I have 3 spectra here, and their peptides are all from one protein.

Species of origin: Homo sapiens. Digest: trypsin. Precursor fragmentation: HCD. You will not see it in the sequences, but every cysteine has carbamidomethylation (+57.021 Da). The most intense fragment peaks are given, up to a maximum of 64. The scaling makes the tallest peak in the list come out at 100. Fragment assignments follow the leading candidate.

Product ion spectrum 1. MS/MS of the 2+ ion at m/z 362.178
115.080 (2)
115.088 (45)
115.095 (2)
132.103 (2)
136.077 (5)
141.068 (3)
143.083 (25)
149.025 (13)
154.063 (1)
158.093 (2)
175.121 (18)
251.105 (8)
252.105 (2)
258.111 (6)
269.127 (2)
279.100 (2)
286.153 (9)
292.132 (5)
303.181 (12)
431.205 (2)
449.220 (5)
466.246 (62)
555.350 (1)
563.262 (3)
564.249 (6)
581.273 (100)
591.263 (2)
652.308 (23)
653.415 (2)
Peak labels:
- a(2), 115.09
- imm(Y), 136.08
- b(2), 143.08
- y(1)-NH3, 158.09
- y(1), 175.12
- int DY-CO, 251.11
- b(3), 258.11
- int DY, 279.10
- y(2)-NH3, 286.15
- int YQ, 292.13
- y(2), 303.18
- y(3)-NH3, 449.22
- y(3), 466.25
- y(4)-H2O, 563.26
- y(4)-NH3, 564.25
- y(4), 581.27
- y(5), 652.31
Suggested sequence: AADYQR
Match probability: 99%
Next best: none in contention

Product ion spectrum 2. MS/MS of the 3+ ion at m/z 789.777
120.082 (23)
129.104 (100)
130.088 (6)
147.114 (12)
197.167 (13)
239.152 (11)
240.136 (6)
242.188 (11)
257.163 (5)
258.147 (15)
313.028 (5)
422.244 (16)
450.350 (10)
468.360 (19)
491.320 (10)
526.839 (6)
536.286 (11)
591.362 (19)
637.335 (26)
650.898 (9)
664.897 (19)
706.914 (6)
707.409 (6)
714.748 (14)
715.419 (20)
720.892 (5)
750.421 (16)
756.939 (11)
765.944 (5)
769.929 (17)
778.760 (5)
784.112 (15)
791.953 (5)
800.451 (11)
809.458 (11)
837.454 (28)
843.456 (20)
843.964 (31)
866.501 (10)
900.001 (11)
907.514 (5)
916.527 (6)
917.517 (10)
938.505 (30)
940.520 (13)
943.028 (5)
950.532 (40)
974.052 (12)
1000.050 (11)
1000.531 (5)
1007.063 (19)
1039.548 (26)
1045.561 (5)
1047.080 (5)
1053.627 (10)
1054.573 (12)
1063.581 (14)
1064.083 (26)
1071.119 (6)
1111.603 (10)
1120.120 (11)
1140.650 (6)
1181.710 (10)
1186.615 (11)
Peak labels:
- imm(F), 120.08
- y(1)-H2O, 129.10
- y(1)-NH3, 130.09
- y(1), 147.11
- b(2), 242.19
- y(2)-H2O, 257.16
- y(2)-NH3, 258.15
- y(3), 422.24
- b(8)++, 491.32
- b(9)++, 526.84
- y(4), 536.29
- b(10)++, 591.36
- y(5), 637.34
- b(11)++, 664.90
- b(12)-NH3++, 706.91
- b(12)-NH3++ isotope, 707.41
- b(12)++, 715.42
- y(6), 750.42
- b(13)-H2O++, 756.94
- b(13)++, 765.94
- prec-NH3+++, 784.11
- b(14)-H2O++, 800.45
- b(14)++, 809.46
- y(7), 837.45
- b(16)-H2O++, 907.51
- b(16)++, 916.53
- y(8), 938.51
- y(9), 1039.55
- b(18)++, 1047.08
- y(18)-H2O++, 1054.57
- y(18)++, 1063.58
- y(18)++ isotope, 1064.08
- y(19)-NH3++, 1111.60
- y(19)++, 1120.12
- b(10), 1181.71
- y(10), 1186.62
Suggested sequence: KIQKDRLVAEFTTSLTNFQK
Match probability: 99%
Next best: none in contention

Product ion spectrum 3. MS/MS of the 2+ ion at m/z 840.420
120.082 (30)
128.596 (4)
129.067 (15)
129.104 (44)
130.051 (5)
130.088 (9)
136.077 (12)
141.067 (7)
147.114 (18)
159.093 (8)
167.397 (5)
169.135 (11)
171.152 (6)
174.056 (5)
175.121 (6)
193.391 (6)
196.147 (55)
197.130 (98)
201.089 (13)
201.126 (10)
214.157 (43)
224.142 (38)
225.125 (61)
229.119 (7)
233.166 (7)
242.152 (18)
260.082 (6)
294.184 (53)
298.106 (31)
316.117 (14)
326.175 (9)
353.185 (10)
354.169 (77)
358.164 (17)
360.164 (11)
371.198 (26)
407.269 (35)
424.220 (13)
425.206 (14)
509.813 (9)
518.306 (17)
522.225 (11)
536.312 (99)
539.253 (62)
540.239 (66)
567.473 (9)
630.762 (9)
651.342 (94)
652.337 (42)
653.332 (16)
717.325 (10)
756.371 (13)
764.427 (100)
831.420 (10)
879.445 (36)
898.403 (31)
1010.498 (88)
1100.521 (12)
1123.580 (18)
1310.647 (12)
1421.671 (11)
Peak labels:
- imm(F), 120.08
- y(1)-H2O, 129.10
- y(1)-NH3, 130.09
- y(1), 147.11
- int EA, 201.09
- int DI-CO, 201.13
- a(2), 214.16
- b(2)-H2O, 224.14
- b(2)-NH3, 225.13
- int DI, 229.12
- b(2), 242.15
- y(2), 294.18
- int EAD-H2O, 298.11
- int EAD, 316.12
- b(3)-H2O, 353.19
- b(3)-NH3, 354.17
- int IN[+0.9840]E, 358.16
- int DIM, 360.16
- b(3), 371.20
- y(3), 407.27
- b(4)-H2O, 424.22
- b(4)-NH3, 425.21
- y(4)-H2O, 518.31
- y(4), 536.31
- b(5)-H2O, 539.25
- b(5)-NH3, 540.24
- y(5), 651.34
- b(6)-H2O, 652.34
- y(6), 764.43
- prec-H2O++, 831.42
- b(8)-H2O, 898.40
- y(8), 1010.50
- y(9), 1123.58
- y(12)-NH3, 1421.67
Suggested sequence: QLEADIMDIN[+0.9840]EIFK
Match probability: 99%
Next best: none in contention

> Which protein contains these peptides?
Syntaxin-7 (STX7, O15400).

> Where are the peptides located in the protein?
KIQKDRLVAEFTTSLTNFQK (87-106), QLEADIMDINEIFK (177-190), AADYQR (227-232).

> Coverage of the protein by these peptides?
The covered part amounts to 40 of 261 residues (15%).